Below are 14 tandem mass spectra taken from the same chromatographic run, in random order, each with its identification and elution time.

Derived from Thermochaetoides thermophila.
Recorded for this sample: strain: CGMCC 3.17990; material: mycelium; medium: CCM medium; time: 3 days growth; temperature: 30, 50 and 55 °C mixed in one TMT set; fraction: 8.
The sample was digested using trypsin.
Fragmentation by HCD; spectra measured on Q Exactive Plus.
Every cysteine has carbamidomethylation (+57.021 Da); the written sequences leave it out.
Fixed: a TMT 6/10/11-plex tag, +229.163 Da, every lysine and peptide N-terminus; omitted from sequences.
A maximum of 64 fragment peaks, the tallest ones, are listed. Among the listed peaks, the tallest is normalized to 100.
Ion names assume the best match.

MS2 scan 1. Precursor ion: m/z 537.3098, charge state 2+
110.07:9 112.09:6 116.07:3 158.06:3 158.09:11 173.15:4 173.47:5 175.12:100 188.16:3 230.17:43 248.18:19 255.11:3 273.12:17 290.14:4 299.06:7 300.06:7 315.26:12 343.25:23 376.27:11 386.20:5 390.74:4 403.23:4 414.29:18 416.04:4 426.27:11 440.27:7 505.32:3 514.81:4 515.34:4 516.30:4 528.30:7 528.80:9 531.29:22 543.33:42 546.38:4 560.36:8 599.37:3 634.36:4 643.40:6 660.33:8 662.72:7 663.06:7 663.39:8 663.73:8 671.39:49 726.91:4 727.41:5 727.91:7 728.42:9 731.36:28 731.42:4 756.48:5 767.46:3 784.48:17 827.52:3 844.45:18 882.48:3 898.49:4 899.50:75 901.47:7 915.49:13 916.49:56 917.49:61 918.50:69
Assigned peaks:
112.09 → immonium R-NH3
158.09 → y1-NH3
175.12 → y1
230.17 → tag ion
273.12 → y2-NH3
290.14 → y2
315.26 → a1
343.25 → b1
386.20 → y3-NH3
403.23 → y3
414.29 → b2
515.34 → a3
528.30 → p-H2O²⁺
528.80 → p-H2O²⁺ isotope
531.29 → y4
543.33 → b3
643.40 → a4
660.33 → y5
671.39 → b4
756.48 → a5
767.46 → b5-NH3
784.48 → b5
882.48 → b6-NH3
899.50 → b6
Peptide matches:
1) LAEQLDR (prob. 0.99)
Elution time: 15.5 minutes

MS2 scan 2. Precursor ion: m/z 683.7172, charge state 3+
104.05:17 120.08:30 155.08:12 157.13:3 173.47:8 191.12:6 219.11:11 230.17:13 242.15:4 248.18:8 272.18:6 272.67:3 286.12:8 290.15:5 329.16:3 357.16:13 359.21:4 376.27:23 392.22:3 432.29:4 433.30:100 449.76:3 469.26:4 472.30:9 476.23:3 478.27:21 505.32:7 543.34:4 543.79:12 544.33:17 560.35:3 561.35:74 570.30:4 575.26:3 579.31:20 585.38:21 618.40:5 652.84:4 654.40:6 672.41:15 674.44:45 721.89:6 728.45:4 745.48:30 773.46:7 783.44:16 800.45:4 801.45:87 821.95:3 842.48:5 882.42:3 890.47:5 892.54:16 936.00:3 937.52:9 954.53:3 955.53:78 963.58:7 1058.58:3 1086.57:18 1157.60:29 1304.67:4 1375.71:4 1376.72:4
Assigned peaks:
104.05 → immonium M
120.08 → immonium F
155.08 → int. PG
191.12 → int. AF-CO
219.11 → int. AF
230.17 → tag ion
242.15 → int. LQ
272.67 → y3-NH3²⁺
286.12 → int. PGM
290.15 → int. AFA
357.16 → int. PGMA
359.21 → b1
376.27 → y1
433.30 → y2
472.30 → b2
544.33 → y3-NH3
561.35 → y3
575.26 → int. PGMAFA
585.38 → b3
654.40 → b4-H2O
672.41 → b4
674.44 → y4
728.45 → y5-NH3
745.48 → y5
773.46 → a5
783.44 → b5-H2O
801.45 → b5
892.54 → y6
937.52 → b7-H2O
955.53 → b7
963.58 → y7
1058.58 → a8
1086.57 → b8
1157.60 → b9
1304.67 → b10
1375.71 → b11
1376.72 → b11 isotope
Peptide matches:
1) EILSEPGMAFALQGK (prob. 0.99)
Elution time: 31.2 minutes

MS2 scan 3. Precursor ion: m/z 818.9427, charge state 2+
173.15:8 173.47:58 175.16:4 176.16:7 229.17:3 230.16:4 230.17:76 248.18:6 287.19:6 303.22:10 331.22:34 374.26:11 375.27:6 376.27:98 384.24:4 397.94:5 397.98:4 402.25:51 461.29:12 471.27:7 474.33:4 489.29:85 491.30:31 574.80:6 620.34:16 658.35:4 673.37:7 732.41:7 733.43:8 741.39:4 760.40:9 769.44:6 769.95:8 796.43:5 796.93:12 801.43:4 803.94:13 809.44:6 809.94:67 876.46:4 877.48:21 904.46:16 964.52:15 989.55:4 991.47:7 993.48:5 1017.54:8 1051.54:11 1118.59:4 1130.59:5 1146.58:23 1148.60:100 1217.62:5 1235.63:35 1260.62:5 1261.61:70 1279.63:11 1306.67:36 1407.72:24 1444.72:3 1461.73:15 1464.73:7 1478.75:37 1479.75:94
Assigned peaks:
230.17 → tag ion
303.22 → a1
331.22 → b1
374.26 → a2
376.27 → y1
384.24 → b2-H2O
402.25 → b2
461.29 → a3
471.27 → b3-H2O
489.29 → b3
491.30 → y2
574.80 → y9²⁺
620.34 → y3
673.37 → b5
732.41 → a6
733.43 → y4
760.40 → b6
809.94 → p-H2O²⁺
876.46 → a8
877.48 → y6
904.46 → b8
964.52 → y7
989.55 → a9
1017.54 → b9
1051.54 → y8
1118.59 → a10
1130.59 → y9-H2O
1146.58 → b10
1148.60 → y9
1217.62 → y10-H2O
1235.63 → y10
1261.61 → b11
1306.67 → y11
Peptide matches:
1) TASPSSGSLEDK (prob. 0.99)
Elution time: 12.8 minutes

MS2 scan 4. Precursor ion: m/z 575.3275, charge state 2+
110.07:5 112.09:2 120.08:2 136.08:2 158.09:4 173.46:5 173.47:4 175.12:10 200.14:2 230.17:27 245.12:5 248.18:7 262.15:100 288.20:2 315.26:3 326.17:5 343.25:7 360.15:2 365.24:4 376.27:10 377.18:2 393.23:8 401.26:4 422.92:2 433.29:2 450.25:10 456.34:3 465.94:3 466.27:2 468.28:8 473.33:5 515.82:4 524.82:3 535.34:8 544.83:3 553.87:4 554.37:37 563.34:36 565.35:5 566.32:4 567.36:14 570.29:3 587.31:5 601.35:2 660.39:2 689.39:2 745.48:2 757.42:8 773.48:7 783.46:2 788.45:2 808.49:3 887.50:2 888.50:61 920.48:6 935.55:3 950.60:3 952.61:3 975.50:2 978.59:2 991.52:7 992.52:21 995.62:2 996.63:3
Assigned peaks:
112.09 → immonium R-NH3
136.08 → immonium Y
158.09 → y1-NH3
175.12 → y1
230.17 → tag ion
245.12 → y2-NH3
262.15 → y2
326.17 → int. PLD
360.15 → y3-NH3
365.24 → a1
377.18 → y3
393.23 → b1
450.25 → b2
535.34 → a3
563.34 → b3
566.32 → p-H2O²⁺
570.29 → y5-NH3
587.31 → y5
660.39 → b4
745.48 → a5
757.42 → y7
773.48 → b5
888.50 → b6
Peptide matches:
1) YGLPLDSR (prob. 0.99)
Elution time: 20.1 minutes

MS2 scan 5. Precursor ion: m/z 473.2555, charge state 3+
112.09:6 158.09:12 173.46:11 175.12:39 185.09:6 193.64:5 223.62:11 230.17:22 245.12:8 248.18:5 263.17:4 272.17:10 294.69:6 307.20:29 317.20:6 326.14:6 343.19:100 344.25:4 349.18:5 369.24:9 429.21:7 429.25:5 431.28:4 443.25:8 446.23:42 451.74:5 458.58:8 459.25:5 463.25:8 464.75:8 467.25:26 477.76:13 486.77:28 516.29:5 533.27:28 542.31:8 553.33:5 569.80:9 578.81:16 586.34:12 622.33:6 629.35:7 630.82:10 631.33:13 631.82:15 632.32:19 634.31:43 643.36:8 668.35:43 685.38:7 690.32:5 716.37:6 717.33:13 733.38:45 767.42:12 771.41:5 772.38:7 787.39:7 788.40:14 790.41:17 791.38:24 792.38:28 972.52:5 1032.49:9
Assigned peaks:
112.09 → immonium R-NH3
158.09 → y1-NH3
175.12 → y1
185.09 → int. PS
193.64 → b1²⁺
223.62 → y4²⁺
230.17 → tag ion
245.12 → y2-NH3
343.19 → b4²⁺
349.18 → y3
429.21 → y4-NH3
443.25 → b6²⁺
446.23 → y4
467.25 → p-H2O³⁺
477.76 → b7-H2O²⁺
486.77 → b7²⁺
533.27 → y5
553.33 → b3-NH3
569.80 → b9-H2O²⁺
578.81 → b9²⁺
622.33 → b10²⁺
634.31 → y6
668.35 → b4-NH3
685.38 → b4
733.38 → y7
767.42 → b5-NH3
972.52 → b7
1032.49 → y10
Peptide matches:
1) RPSDVTSPSSR (prob. 0.99)
Elution time: 7.1 minutes

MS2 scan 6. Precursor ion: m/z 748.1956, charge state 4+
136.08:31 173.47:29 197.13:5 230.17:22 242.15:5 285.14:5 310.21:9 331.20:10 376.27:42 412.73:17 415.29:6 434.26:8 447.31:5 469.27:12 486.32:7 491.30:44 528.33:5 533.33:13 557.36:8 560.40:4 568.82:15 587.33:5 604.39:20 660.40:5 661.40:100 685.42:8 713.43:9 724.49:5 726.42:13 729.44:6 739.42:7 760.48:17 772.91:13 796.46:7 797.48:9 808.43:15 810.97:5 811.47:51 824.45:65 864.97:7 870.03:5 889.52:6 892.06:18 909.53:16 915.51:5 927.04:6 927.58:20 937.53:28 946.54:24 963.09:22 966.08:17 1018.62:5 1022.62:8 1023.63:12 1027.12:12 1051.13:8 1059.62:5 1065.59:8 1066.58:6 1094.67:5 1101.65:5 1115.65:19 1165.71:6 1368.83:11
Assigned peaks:
136.08 → immonium Y
197.13 → int. PV
230.17 → tag ion
242.15 → int. LQ
310.21 → int. PVL
376.27 → y1
415.29 → int. GK
434.26 → b2
486.32 → int. AGK
491.30 → y2
533.33 → b3
557.36 → int. AAGK
604.39 → y3
760.48 → y5
796.46 → a5
811.47 → b11²⁺
824.45 → b5
889.52 → y6
892.06 → y13²⁺
909.53 → b13²⁺
927.58 → y14²⁺
937.53 → b6
946.54 → y7
963.09 → y15²⁺
966.08 → b14²⁺
1018.62 → y16-NH3²⁺
1022.62 → b15²⁺
1027.12 → y16²⁺
1051.13 → b16²⁺
1059.62 → y8
1065.59 → b7
1115.65 → b17²⁺
1368.83 → y11
Peptide matches:
1) GFVQYLQAAGKPVLIGEVGLDK (prob. 0.99)
Elution time: 33.3 minutes

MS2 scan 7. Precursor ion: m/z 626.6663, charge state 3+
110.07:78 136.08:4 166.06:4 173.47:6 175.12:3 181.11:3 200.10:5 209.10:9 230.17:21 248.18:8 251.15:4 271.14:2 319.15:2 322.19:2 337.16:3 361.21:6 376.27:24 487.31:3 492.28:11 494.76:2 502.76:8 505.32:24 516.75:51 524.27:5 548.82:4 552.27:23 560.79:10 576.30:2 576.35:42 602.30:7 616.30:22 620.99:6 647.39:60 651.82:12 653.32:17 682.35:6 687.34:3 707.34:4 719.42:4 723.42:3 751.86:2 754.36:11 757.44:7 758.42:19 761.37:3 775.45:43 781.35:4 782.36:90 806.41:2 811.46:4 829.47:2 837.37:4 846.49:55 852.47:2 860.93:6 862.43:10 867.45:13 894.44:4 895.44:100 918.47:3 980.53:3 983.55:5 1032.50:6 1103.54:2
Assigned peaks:
110.07 → immonium H
136.08 → immonium Y
181.11 → int. HA-CO
200.10 → int. AQ
209.10 → int. HA
230.17 → tag ion
251.15 → int. IH
271.14 → int. AQA
322.19 → int. IHA
337.16 → int. HAQ
361.21 → b1
376.27 → y1
487.31 → y2-H2O
492.28 → y7²⁺
505.32 → y2
516.75 → b6²⁺
524.27 → b2
548.82 → y8²⁺
552.27 → b7²⁺
576.35 → y3
616.30 → b8²⁺
620.99 → p-NH3³⁺
647.39 → y4
651.82 → b9²⁺
653.32 → b3
687.34 → b10²⁺
751.86 → b11²⁺
754.36 → a4
757.44 → y5-H2O
758.42 → y5-NH3
775.45 → y5
782.36 → b4
829.47 → y6-NH3
846.49 → y6
867.45 → a5
895.44 → b5
983.55 → y7
1032.50 → b6
1103.54 → b7
Peptide matches:
1) MYEEIHAQAAEK (prob. 0.99)
Elution time: 16.7 minutes

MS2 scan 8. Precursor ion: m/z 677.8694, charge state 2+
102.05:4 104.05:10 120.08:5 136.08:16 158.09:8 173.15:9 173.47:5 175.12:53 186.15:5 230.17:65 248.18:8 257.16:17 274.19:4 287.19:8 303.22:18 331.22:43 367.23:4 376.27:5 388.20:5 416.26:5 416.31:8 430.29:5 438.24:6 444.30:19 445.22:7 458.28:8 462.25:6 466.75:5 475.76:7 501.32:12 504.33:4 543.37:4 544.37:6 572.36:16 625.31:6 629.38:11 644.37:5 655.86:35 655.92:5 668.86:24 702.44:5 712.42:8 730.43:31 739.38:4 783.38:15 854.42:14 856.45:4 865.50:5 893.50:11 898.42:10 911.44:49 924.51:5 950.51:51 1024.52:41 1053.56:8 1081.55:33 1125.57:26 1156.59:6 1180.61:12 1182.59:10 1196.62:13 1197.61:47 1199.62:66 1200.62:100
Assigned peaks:
104.05 → immonium M
136.08 → immonium Y
158.09 → y1-NH3
175.12 → y1
230.17 → tag ion
257.16 → y2-NH3
274.19 → y2
303.22 → a1
331.22 → b1
388.20 → y3-NH3
416.31 → a2
444.30 → b2
445.22 → y4-NH3
462.25 → y4
501.32 → b3
544.37 → a4
572.36 → b4
625.31 → y5
629.38 → b5
668.86 → p-H2O²⁺
702.44 → a6
712.42 → b6-H2O
730.43 → b6
783.38 → y7
854.42 → y8
865.50 → a7
893.50 → b7
911.44 → y9
950.51 → b8
1024.52 → y10
1053.56 → a9
1081.55 → b9
1180.61 → b10
Peptide matches:
1) TLGAGTYGMVR (prob. 0.99)
Elution time: 18.8 minutes

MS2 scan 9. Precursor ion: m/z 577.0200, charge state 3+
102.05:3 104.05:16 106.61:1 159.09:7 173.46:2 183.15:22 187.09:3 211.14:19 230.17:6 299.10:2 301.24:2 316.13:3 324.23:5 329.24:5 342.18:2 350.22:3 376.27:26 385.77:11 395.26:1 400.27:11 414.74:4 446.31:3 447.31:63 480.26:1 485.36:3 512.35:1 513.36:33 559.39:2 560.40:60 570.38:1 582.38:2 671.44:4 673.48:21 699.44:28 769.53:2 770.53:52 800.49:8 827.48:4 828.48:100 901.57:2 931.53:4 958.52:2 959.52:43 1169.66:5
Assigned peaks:
102.05 → immonium E
104.05 → immonium M
159.09 → immonium W
183.15 → int. PL-CO
211.14 → int. PL
230.17 → tag ion
301.24 → a1
316.13 → int. WE
324.23 → int. PLL
329.24 → b1
342.18 → int. MPL
376.27 → y1
385.77 → y5²⁺
395.26 → int. PLLA
400.27 → b2
447.31 → y2
485.36 → a3
513.36 → b3
560.40 → y3
671.44 → a4
673.48 → y4
699.44 → b4
770.53 → y5
800.49 → a5
828.48 → b5
901.57 → y6
931.53 → a6
959.52 → b6
1169.66 → b8
Peptide matches:
1) VAIWEMPLLAK (prob. 0.99)
Elution time: 34.9 minutes

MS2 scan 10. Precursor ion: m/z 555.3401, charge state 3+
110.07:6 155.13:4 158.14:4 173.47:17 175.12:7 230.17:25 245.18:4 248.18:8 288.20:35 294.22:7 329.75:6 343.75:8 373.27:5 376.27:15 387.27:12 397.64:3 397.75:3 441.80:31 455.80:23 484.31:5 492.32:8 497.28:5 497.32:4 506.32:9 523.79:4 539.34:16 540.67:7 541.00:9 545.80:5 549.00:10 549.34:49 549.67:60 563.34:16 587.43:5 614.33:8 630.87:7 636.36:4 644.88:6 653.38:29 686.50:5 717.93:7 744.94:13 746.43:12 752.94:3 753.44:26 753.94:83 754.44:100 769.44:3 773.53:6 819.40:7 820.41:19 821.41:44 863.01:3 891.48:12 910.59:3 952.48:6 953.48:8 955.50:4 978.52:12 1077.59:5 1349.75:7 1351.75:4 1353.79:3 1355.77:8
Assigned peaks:
110.07 → immonium H
230.17 → tag ion
294.22 → b1²⁺
343.75 → b2²⁺
376.27 → y1
387.27 → b3²⁺
455.80 → b4²⁺
497.32 → b5-H2O²⁺
506.32 → b5²⁺
539.34 → y2
549.34 → p-H2O³⁺
549.67 → p-NH3³⁺
563.34 → b6²⁺
587.43 → b1
636.36 → y3-NH3
644.88 → b7²⁺
653.38 → y3
686.50 → b2
773.53 → b3
891.48 → y5
910.59 → b4
978.52 → y6
1077.59 → y7
Peptide matches:
1) KVSHTNYK (prob. 0.99)
Elution time: 7.9 minutes

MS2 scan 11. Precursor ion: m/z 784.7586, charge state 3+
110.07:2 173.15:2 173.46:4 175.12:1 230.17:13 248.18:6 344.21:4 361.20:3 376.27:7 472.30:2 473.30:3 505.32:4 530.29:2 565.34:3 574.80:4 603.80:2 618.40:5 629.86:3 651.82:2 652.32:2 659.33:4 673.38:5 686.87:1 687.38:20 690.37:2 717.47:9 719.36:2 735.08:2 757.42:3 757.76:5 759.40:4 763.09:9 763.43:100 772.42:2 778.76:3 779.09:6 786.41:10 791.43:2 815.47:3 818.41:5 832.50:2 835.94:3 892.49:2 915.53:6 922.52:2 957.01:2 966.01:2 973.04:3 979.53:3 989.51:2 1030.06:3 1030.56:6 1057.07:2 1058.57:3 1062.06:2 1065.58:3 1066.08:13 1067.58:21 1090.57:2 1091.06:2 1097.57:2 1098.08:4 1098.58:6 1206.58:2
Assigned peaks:
230.17 → tag ion
344.21 → b1
376.27 → y1
505.32 → y2
530.29 → b2
565.34 → b5²⁺
603.80 → y8-NH3²⁺
618.40 → y3
629.86 → b6²⁺
659.33 → b3
687.38 → b7²⁺
717.47 → y4
763.43 → p-CH4SO³⁺
772.42 → b4
778.76 → p-H2O³⁺
779.09 → p-NH3³⁺
815.47 → y5-NH3
818.41 → b9²⁺
832.50 → y5
915.53 → y6-CH4SO
979.53 → y6
1030.56 → y7-CH4SO
1206.58 → y8-NH3
Peptide matches:
1) NWELKEDM[+15.9949]DVIEK (prob. 0.99)
Elution time: 22.5 minutes

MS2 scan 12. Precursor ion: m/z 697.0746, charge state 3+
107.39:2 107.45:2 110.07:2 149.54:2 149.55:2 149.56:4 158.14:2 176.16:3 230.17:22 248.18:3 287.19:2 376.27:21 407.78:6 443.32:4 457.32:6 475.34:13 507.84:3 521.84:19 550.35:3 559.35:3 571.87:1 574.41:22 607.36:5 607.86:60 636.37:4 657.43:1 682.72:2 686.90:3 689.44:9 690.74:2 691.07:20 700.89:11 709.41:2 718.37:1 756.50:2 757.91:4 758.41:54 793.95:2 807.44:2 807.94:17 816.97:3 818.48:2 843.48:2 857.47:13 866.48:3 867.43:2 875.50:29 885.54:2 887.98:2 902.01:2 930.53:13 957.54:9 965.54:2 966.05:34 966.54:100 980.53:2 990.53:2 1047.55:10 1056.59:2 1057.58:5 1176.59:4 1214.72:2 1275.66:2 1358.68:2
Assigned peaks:
230.17 → tag ion
287.19 → b1
376.27 → y1
407.78 → b4²⁺
457.32 → b5²⁺
475.34 → y2
521.84 → b6²⁺
550.35 → b7²⁺
574.41 → y3
607.86 → b8²⁺
636.37 → b9²⁺
689.44 → y4
691.07 → p-H2O³⁺
700.89 → b10²⁺
758.41 → b11²⁺
807.94 → b12²⁺
816.97 → y11²⁺
818.48 → y5
857.47 → b13²⁺
875.50 → y6
902.01 → y13²⁺
990.53 → y7
1047.55 → y8
1176.59 → y9
1214.72 → b8
1275.66 → y10
Peptide matches:
1) GGLKVEGDGEDVVK (prob. 0.99)
Elution time: 16.7 minutes

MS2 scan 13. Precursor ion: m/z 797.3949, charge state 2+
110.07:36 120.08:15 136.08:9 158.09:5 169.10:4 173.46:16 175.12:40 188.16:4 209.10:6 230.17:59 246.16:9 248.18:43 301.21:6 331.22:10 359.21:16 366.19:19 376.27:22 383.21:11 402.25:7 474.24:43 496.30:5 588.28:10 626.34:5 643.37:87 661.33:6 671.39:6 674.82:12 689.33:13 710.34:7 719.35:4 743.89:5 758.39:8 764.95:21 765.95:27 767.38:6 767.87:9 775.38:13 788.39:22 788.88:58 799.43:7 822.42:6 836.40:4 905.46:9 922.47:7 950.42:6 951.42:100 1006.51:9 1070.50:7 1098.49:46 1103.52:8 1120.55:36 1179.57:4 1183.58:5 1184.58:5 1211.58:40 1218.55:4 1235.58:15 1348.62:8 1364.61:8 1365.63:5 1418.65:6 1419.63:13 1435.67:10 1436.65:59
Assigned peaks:
110.07 → immonium H
120.08 → immonium F
158.09 → y1-NH3
175.12 → y1
209.10 → int. HA
230.17 → tag ion
246.16 → y2
331.22 → a1
359.21 → b1
366.19 → y3-NH3
383.21 → y3
474.24 → b2
496.30 → y4
588.28 → b3
626.34 → y5-NH3
643.37 → y5
661.33 → a4
674.82 → b9²⁺
689.33 → b4
710.34 → b10²⁺
758.39 → y6
788.39 → p-H2O²⁺
788.88 → p-NH3²⁺
836.40 → b5
905.46 → y7
951.42 → b6
1006.51 → y8
1070.50 → a7
1098.49 → b7
1103.52 → y9-NH3
1120.55 → y9
1183.58 → a8
1184.58 → a8 isotope
1211.58 → b8
1218.55 → y10-NH3
1235.58 → y10
1348.62 → b9
Peptide matches:
1) EDNTFDFIHAR (prob. 0.99)
Elution time: 21.3 minutes

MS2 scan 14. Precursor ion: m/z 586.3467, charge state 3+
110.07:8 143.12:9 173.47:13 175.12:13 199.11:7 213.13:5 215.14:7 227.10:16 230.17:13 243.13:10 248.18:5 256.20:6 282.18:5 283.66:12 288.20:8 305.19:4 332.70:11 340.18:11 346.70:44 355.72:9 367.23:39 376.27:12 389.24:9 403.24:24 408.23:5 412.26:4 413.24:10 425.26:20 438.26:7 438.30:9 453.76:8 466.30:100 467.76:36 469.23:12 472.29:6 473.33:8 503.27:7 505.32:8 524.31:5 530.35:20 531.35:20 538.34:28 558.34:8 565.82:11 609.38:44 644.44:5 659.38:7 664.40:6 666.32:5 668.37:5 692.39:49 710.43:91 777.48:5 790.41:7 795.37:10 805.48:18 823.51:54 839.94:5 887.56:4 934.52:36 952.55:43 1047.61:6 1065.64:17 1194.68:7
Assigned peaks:
110.07 → immonium H
175.12 → y1
199.11 → int. PE-CO
213.13 → y3²⁺
215.14 → int. LT
227.10 → int. PE
230.17 → tag ion
243.13 → int. EL
282.18 → b3²⁺
288.20 → y2
305.19 → y5²⁺
340.18 → int. PEL
346.70 → b4²⁺
355.72 → y6²⁺
367.23 → b1
403.24 → b5²⁺
408.23 → y3-NH3
412.26 → y7²⁺
425.26 → y3
438.30 → a2
466.30 → b2
467.76 → b6²⁺
469.23 → int. PELE
524.31 → b7²⁺
538.34 → y4
565.82 → b8-H2O²⁺
609.38 → y5
664.40 → a4
692.39 → b4
710.43 → y6
777.48 → a5
805.48 → b5
823.51 → y7
934.52 → b6
952.55 → y8
1065.64 → y9
1194.68 → y10
Peptide matches:
1) HVPELELTALHLR (prob. 0.99)
Elution time: 23.9 minutes